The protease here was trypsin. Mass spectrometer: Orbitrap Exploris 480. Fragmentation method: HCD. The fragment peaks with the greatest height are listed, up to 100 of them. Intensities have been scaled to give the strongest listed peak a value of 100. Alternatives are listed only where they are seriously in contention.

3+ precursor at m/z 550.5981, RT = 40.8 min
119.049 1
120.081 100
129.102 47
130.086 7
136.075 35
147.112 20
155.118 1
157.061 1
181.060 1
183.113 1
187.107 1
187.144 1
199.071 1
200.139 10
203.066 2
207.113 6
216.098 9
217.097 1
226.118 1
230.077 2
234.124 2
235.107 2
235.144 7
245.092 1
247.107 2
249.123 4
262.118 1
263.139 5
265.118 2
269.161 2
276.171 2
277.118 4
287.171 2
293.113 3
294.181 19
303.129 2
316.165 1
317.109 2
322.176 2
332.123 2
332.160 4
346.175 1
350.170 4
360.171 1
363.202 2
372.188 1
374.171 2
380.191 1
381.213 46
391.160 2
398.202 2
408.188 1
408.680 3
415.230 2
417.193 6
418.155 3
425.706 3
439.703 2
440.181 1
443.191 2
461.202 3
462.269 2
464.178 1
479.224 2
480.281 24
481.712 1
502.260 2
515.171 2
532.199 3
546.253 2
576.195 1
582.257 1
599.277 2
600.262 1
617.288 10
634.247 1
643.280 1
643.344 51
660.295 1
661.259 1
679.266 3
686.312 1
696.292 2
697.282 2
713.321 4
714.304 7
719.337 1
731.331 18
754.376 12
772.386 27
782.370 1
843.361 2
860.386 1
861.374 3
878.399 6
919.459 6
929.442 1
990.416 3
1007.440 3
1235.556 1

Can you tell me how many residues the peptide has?
Length: 14 residues.

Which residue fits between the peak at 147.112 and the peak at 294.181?
Delta = 147.069; match: phenylalanine (F) (residue mass 147.068).

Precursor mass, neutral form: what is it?
Result 1648.772 Da; calc: (m/z − 1.00728) × 3.

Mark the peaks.
y1 +K (147.11); y2 +F (294.18); y3 +S (381.21); y4 +V (480.28); y5 +Y (643.34); y5²⁺ (322.18); y6 +E (772.39); y7 +F (919.46); y10 +SDN (1235.56); b2 +AK (200.14); b3 +S (287.17); b4 +Q (415.23); b5 +S (502.26); b6 +D (617.29); b7 +N (731.33); b8 +F (878.40); b8²⁺ (439.70); b9 +E (1007.44); y1-H2O (129.10); y1-NH3 (130.09); y2-H2O (276.17); y3-H2O (363.20); y4-H2O (462.27); y6-H2O (754.38); b2-NH3 (183.11); b3-H2O (269.16); b4-NH3 (398.20); b6-H2O (599.28); b6-NH3 (600.26); b7-H2O (713.32); b7-NH3 (714.30); b8-H2O (860.39); b8-NH3 (861.37); b9-NH3 (990.42); int(VS) (187.11); int(SD) (203.07); int(SF-CO) (207.11); int(SQ) (216.10); int(SF-H2O) (217.10); int(DN) (230.08); int(NF-CO) (234.12); int(SF) (235.11); int(YV-CO) (235.14); int(FE-CO) (249.12); int(NF) (262.12); int(YV) (263.14); int(EY-CO) (265.12); int(FE) (277.12); int(EY) (293.11); int(SQS) (303.13); int(SDN) (317.11); int(YVS-H2O) (332.16); int(YVS) (350.17); int(NFE) (391.16); int(SQSD) (418.16); int(FEY) (440.18); int(SDNF) (464.18); immonium F (120.08); immonium Y (136.08)

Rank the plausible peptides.
AKSQSDNFEYVSFK [0.99]

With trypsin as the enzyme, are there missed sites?
The missed-cleavage count is 1, with no cut after K2.